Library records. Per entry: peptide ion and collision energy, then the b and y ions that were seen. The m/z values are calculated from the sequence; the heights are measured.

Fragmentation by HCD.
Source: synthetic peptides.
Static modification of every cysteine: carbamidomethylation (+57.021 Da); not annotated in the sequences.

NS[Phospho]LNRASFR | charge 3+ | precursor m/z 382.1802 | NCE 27
175.119 8 y1
205.113 2 y3++
282.049 3 b2
318.682 14 y5++
322.187 12 y2
375.704 100 y6++
409.219 21 y3
432.246 38 y7++
480.257 15 y4

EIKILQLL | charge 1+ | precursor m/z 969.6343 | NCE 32
132.102 3 y1
243.134 8 b2
371.229 31 b3
484.313 100 b4
486.329 4 y4
597.397 41 b5
725.456 29 b6
727.508 19 y6
838.540 27 b7

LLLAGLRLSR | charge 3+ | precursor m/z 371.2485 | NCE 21
227.175 7 b2
351.224 2 y6++
386.743 11 y7++
443.285 100 y8++
499.827 29 y9++

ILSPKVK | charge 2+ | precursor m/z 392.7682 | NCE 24
147.113 3 y1
227.175 30 b2
246.181 2 y2
279.684 6 y5++
314.207 4 b3
336.226 2 y6++
374.276 5 y3
471.329 17 y4
558.361 100 y5
638.424 1 b6
671.445 34 y6

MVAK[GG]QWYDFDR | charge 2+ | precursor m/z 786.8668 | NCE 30
175.119 31 y1
231.116 47 b2
290.146 10 y2
302.153 13 b3
437.214 42 y3
544.291 18 b4
552.241 40 y4
636.294 29 y8++
642.297 2 b9++
671.812 28 y9++
715.305 65 y5
721.347 9 y10++
858.429 6 b6
901.384 99 y6
1021.492 4 b7
1029.443 100 y7
1271.580 28 y8
1342.617 48 y9
1441.686 3 y10

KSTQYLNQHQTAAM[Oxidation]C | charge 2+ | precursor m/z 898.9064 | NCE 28
179.048 30 y1
216.134 7 b2
317.182 7 b3
326.084 100 y2
397.121 46 y3
445.241 9 b4
468.158 24 y4
550.778 7 b9++
569.206 25 y5
608.304 17 b5
614.807 25 b10++
665.331 32 b11++
697.264 19 y6
700.849 48 b12++
721.388 25 b6
736.368 80 b13++
809.886 79 b14++
834.323 28 y7
835.431 4 b7
962.382 7 y8
963.489 17 b8
1076.425 32 y9
1100.548 39 b9
1189.509 20 y10
1228.607 42 b10
1329.655 16 b11
1352.572 20 y11
1400.692 24 b12
1471.729 30 b13
1581.678 6 y13
1668.710 8 y14

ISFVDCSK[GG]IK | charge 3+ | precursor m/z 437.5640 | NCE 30
147.113 32 y1
201.123 27 b2
260.197 21 y2
348.192 6 b3
447.260 6 b4
482.250 6 y7++
502.335 24 y3
555.784 5 y8++
562.287 6 b5
589.367 38 y4
749.397 37 y5
864.424 100 y6
963.493 44 y7

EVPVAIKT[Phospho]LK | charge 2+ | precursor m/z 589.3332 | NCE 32
147.113 16 y1
229.118 17 b2
260.197 11 y2
326.171 4 b3
475.278 100 y8++
496.277 3 b5
569.306 10 y4
682.390 13 y5
753.427 52 y6
852.495 13 y7
949.548 41 y8